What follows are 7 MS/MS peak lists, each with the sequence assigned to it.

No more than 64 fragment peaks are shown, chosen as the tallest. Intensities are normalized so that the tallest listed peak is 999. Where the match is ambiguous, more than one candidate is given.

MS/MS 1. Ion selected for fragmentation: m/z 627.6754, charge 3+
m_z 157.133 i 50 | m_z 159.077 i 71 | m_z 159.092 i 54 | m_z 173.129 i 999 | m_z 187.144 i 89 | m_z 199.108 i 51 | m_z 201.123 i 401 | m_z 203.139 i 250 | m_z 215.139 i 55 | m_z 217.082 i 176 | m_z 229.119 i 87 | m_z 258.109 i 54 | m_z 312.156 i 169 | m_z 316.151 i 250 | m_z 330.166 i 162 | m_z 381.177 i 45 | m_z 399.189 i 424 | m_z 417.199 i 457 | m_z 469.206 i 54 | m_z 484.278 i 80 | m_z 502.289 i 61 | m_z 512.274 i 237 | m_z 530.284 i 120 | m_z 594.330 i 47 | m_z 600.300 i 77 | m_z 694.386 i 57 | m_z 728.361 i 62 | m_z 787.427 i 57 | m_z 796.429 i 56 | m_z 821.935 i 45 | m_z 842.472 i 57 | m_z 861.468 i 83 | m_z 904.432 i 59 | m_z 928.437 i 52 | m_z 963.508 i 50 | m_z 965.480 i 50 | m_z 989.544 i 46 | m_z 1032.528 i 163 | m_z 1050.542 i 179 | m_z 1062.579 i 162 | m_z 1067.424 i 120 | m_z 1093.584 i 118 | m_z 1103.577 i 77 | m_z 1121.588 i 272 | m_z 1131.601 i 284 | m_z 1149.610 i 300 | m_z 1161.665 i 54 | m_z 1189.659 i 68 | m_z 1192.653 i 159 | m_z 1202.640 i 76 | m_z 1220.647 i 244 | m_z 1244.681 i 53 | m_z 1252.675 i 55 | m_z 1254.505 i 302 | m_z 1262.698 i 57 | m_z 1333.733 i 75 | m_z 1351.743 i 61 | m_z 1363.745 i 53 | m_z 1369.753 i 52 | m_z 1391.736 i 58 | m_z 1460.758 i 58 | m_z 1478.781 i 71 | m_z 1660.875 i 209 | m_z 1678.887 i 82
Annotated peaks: 159.077 internal-SA, 173.129 a(2), 187.144 internal-TI-CO, 199.108 internal-PT, 201.123 b(2), 203.139 y(2), 215.139 internal-TI, 217.082 internal-DT, 229.119 internal-LD, 312.156 internal-LDT-H2O, 316.151 b(3), 330.166 internal-LDT, 399.189 b(4)-H2O, 417.199 b(4), 502.289 a(5), 512.274 b(5)-H2O, 530.284 b(5), 694.386 b(12) 2+, 787.427 b(14)-H2O 2+, 796.429 b(14) 2+, 1161.665 a(10), 1189.659 b(10), 1252.675 y(11), 1333.733 y(12)-H2O, 1351.743 y(12), 1369.753 b(12)-H2O, 1660.875 b(15)-H2O, 1678.887 b(15)
Matches:
  SLDTIVKERFPTFGSAL (almost certain, 99%)
Species: Caenorhabditis elegans
Precursor neutral mass: 1880.004 Da
Stretches of unproven order: S1-L2, K7-F10, P11-T12, F13-G14, A16-L17

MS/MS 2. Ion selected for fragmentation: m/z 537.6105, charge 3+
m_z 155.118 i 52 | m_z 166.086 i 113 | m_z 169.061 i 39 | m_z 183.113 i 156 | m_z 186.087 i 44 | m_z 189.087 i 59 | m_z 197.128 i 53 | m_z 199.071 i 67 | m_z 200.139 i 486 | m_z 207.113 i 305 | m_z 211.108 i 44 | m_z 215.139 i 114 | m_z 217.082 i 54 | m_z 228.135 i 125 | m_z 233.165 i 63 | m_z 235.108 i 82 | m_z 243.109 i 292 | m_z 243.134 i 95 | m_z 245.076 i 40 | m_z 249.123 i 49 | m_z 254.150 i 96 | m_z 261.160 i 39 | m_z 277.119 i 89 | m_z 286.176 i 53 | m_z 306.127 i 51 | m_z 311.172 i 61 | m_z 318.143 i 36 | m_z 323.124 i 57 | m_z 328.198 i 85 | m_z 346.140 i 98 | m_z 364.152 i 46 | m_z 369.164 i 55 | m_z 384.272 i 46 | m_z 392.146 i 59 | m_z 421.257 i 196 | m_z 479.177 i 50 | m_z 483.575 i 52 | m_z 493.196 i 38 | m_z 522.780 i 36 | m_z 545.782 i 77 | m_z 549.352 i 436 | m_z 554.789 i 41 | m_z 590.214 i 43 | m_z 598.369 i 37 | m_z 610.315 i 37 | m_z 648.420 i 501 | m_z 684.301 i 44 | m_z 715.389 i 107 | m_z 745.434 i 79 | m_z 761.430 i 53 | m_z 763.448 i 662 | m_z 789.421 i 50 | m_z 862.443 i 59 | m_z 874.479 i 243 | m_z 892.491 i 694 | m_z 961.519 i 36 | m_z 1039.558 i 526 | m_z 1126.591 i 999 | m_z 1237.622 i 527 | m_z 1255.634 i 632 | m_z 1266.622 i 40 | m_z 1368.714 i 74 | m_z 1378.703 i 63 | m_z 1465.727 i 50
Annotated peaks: 166.086 y(1), 186.087 internal-AN, 189.087 internal-ES-CO, 199.071 internal-ES-H2O, 200.139 internal-NI-CO, 207.113 internal-SF-CO, 215.139 internal-IE-CO, 217.082 internal-ES, 228.135 internal-NI, 235.108 internal-SF, 243.109 b(3), 243.134 internal-IE, 245.076 internal-ED, 249.123 internal-FE-CO, 277.119 internal-FE, 346.140 internal-ESF-H2O, 364.152 internal-ESF, 384.272 internal-VKR, 392.146 internal-FED, 421.257 y(3), 479.177 internal-SFED, 493.196 internal-ESFE, 549.352 y(4), 554.789 y(9)-H2O 2+, 648.420 y(5), 745.434 y(6)-H2O, 763.448 y(6), 874.479 y(7)-H2O, 892.491 y(7), 1039.558 y(8), 1126.591 y(9), 1237.622 y(10)-H2O, 1255.634 y(10), 1368.714 y(11), 1465.727 y(12)-NH3
Matches:
  GANIESFEDVKRVF (almost certain, 99%)
Species: Caenorhabditis elegans
Precursor neutral mass: 1609.810 Da
Stretches of unproven order: G1-N3, R12-V13

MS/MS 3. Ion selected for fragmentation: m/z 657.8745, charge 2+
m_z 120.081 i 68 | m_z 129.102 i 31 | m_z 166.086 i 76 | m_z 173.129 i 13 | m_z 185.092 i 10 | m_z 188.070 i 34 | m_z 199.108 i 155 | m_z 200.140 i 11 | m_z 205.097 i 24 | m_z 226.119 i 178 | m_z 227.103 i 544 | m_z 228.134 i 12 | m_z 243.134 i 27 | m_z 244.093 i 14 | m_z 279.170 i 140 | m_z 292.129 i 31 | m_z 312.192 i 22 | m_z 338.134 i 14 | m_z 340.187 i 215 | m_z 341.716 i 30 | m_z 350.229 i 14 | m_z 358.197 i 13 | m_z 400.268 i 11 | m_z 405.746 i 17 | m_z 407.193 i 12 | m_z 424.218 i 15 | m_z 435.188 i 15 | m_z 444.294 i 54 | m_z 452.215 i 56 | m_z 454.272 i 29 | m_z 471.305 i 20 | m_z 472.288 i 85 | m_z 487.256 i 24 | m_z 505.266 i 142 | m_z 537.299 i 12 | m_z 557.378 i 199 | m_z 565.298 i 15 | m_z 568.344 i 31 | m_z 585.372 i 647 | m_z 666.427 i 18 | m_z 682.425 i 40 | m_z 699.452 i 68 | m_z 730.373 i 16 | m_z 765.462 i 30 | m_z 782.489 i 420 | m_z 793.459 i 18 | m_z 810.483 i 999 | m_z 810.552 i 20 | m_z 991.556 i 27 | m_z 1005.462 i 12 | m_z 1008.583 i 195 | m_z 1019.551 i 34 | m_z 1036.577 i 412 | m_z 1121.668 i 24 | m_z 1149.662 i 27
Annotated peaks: 120.081 imm. F, 166.086 y(1), 199.108 internal-PE-CO, 226.119 internal-PQ, 227.103 internal-PE, 243.134 internal-EL, 279.170 y(2), 340.187 internal-PEL, 341.716 b(6) 2+, 405.746 b(7) 2+, 444.294 a(4), 452.215 internal-PQPE, 454.272 b(8) 2+, 472.288 b(4), 487.256 y(4)-H2O, 505.266 y(4), 557.378 a(5), 565.298 internal-PQPEL, 568.344 b(5)-NH3, 585.372 b(5), 682.425 b(6), 730.373 y(6), 782.489 a(7), 793.459 b(7)-NH3, 810.483 b(7), 1008.583 a(9), 1019.551 b(9)-NH3, 1036.577 b(9), 1121.668 a(10), 1149.662 b(10)
Matches:
  RTTILPQPELF (almost certain, 99%)
Species: Caenorhabditis elegans
Precursor neutral mass: 1313.734 Da
Stretches of unproven order: R1-I4

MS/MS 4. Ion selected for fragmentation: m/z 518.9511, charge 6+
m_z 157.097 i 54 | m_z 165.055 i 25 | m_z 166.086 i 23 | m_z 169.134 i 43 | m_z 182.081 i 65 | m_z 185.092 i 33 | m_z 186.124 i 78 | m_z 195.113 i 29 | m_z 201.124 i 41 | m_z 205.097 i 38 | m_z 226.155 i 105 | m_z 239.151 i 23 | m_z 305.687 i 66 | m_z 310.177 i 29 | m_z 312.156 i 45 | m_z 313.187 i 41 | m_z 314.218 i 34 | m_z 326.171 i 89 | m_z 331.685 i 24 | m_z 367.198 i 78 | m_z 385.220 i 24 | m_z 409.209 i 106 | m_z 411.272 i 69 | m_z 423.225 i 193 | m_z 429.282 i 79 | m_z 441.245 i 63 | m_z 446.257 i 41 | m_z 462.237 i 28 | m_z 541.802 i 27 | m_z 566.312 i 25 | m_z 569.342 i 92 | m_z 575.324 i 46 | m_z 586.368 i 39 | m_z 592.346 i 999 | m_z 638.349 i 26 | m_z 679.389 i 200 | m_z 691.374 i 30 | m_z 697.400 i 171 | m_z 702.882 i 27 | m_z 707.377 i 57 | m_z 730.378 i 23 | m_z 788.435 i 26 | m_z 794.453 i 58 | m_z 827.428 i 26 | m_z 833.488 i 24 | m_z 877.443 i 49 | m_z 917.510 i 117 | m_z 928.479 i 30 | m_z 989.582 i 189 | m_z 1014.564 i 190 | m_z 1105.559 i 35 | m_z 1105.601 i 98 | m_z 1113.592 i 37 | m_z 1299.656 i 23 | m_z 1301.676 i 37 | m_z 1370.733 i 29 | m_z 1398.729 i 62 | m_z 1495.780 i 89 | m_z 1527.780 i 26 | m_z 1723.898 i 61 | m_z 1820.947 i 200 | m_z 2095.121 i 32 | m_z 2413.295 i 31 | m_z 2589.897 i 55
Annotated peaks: 157.097 b(3) 2+, 182.081 y(1), 185.092 b(2), 186.124 internal-GK, 195.113 internal-PP, 226.155 internal-PK, 310.177 y(2), 312.156 internal-PVD, 313.187 b(3), 314.218 internal-KGK, 326.171 internal-PLD, 367.198 y(3), 385.220 internal-QKQ, 409.209 internal-PPVD, 411.272 internal-PKGK, 423.225 internal-PPLD, 441.245 b(4), 446.257 b(8) 2+, 569.342 b(5), 575.324 y(5)-NH3, 592.346 y(5), 679.389 b(6)-H2O, 697.400 b(6), 702.882 b(13) 2+, 707.377 y(6), 794.453 b(7), 917.510 y(8), 1014.564 y(9), 1105.601 b(10), 2095.121 b(19)
Matches:
  SPKQKQPPVDLGEGKTKEFPPLDPKGKY (almost certain, 99%)
Precursor neutral mass: 3107.663 Da
Stretches of unproven order: S1-P2, V9-D10, L11-E13, G14-F19, P21-L22, P24-K25

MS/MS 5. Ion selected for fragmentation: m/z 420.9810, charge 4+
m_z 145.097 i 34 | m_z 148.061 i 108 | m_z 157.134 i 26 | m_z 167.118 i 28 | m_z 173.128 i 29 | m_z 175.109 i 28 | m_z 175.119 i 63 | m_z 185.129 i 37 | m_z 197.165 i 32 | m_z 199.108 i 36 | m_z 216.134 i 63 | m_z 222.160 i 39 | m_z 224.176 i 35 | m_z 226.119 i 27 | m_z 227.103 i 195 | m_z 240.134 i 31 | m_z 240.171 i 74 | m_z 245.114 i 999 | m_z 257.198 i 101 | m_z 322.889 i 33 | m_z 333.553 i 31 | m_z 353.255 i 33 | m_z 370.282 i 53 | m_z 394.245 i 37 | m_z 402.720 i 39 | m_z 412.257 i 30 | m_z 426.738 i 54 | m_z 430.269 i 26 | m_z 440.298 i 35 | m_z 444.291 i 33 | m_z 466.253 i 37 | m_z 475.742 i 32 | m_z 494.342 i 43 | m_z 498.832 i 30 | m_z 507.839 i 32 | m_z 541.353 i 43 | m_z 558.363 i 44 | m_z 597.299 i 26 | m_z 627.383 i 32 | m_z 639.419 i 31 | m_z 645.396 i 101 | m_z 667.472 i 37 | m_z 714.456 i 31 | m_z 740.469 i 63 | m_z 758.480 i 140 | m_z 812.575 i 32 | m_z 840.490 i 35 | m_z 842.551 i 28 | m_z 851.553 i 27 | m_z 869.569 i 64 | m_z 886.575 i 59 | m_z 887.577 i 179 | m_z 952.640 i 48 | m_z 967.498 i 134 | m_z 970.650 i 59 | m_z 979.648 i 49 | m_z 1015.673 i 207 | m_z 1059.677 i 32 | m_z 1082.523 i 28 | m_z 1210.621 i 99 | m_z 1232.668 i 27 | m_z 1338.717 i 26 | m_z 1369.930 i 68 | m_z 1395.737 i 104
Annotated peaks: 157.134 a(2), 167.118 b(2)-H2O, 185.129 b(2), 426.738 y(6) 2+, 475.742 y(7)-NH3 2+, 597.299 y(9)-NH3 2+, 967.498 y(7), 1082.523 y(8), 1210.621 y(9), 1338.717 y(10), 1395.737 y(11)
Matches:
  IATGKKDDRTKREY (highly likely, 90%)
Species: Caenorhabditis elegans
Precursor neutral mass: 1679.895 Da
Stretches of unproven order: I1-A2, R9-Y14

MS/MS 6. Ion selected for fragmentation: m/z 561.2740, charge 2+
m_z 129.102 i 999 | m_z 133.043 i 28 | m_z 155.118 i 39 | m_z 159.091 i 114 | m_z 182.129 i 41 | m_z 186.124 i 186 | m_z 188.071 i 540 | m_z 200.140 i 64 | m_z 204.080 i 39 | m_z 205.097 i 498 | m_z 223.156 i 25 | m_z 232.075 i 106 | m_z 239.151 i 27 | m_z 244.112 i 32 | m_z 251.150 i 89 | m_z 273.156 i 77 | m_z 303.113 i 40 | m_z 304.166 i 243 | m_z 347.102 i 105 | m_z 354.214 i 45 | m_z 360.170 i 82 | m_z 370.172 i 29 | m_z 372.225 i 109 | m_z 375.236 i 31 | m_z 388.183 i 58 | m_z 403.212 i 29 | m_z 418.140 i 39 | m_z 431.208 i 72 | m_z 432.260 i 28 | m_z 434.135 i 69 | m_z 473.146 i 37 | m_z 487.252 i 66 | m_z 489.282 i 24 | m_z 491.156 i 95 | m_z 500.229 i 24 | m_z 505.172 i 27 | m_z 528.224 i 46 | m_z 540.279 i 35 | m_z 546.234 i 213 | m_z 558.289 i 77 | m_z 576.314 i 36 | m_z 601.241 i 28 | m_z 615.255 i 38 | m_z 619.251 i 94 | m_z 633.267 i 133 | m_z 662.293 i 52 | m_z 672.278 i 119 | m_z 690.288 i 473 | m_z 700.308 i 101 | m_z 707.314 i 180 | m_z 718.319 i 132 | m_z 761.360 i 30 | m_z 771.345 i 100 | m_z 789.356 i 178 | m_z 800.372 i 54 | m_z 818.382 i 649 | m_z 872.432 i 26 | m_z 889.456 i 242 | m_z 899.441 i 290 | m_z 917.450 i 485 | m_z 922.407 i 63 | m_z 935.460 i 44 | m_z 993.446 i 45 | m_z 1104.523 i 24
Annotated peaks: 133.043 imm. C(cam), 159.091 imm. W, 182.129 b(2)-H2O, 186.124 internal-GK, 200.140 b(2), 204.080 internal-AC(cam)-CO, 205.097 y(1), 232.075 internal-AC(cam), 273.156 internal-SGK, 303.113 internal-AC(cam)A, 304.166 y(2), 347.102 internal-C(cam)AD, 360.170 b(3), 372.225 internal-SGKV, 388.183 internal-DSGK, 403.212 a(4), 418.140 internal-AC(cam)AD, 431.208 b(4), 432.260 y(3), 434.135 internal-C(cam)ADS, 489.282 y(4), 528.224 b(5)-H2O, 546.234 b(5), 576.314 y(5), 615.255 b(6)-H2O, 633.267 b(6), 662.293 a(7), 672.278 b(7)-H2O, 690.288 b(7), 800.372 b(8)-H2O, 818.382 b(8), 889.456 a(9), 899.441 b(9)-H2O, 917.450 b(9), 922.407 y(8), 993.446 y(9)
Matches:
  KAC(cam)ADSGKVW (almost certain, 99%)
Species: Caenorhabditis elegans
Precursor neutral mass: 1120.533 Da
Stretches of unproven order: none

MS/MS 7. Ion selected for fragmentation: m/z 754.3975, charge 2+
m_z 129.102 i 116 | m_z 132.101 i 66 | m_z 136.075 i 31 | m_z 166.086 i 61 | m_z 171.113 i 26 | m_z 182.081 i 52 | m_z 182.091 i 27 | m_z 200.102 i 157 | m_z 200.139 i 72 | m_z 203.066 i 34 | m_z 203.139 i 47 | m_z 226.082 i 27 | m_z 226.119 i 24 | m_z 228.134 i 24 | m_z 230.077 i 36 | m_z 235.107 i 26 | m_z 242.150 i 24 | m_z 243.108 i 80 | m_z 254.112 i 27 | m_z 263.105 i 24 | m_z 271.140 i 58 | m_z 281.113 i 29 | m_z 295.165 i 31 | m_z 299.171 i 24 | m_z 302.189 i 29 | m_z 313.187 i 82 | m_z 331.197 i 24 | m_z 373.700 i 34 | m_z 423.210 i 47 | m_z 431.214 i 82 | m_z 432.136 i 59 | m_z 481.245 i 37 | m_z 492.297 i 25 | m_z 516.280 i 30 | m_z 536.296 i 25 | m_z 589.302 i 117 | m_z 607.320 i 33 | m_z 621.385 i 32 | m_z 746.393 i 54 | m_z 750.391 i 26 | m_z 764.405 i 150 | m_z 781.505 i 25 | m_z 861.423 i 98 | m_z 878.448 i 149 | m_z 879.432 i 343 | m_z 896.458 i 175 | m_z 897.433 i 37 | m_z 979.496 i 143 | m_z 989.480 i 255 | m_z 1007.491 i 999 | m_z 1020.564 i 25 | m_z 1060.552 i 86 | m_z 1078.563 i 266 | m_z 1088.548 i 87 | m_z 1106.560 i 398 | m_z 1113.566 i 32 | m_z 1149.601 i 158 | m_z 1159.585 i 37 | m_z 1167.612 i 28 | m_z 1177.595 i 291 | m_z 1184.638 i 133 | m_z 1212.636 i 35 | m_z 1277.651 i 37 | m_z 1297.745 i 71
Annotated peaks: 132.101 y(1), 171.113 internal-VA, 200.102 internal-AQ, 200.139 internal-QV-CO, 203.139 y(2), 228.134 internal-QV, 271.140 internal-AQA, 299.171 internal-QVA, 313.187 y(3)-H2O, 331.197 y(3), 373.700 b(6)-H2O 2+, 423.210 b(3), 431.214 b(7)-H2O 2+, 536.296 b(4), 589.302 b(10) 2+, 746.393 b(6)-H2O, 764.405 b(6), 861.423 b(7)-H2O, 879.432 b(7), 979.496 a(8), 989.480 b(8)-H2O, 1007.491 b(8), 1078.563 a(9), 1088.548 b(9)-H2O, 1106.560 b(9), 1149.601 a(10), 1159.585 b(10)-H2O, 1177.595 b(10)
Matches:
  EHRLIDDQVAQAL (almost certain, 99%)
Species: Caenorhabditis elegans
Precursor neutral mass: 1506.780 Da
Stretches of unproven order: E1-R3, I5-D6

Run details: The sample was prepared from Caenorhabditis elegans. Proteolytic enzyme: chymotrypsin.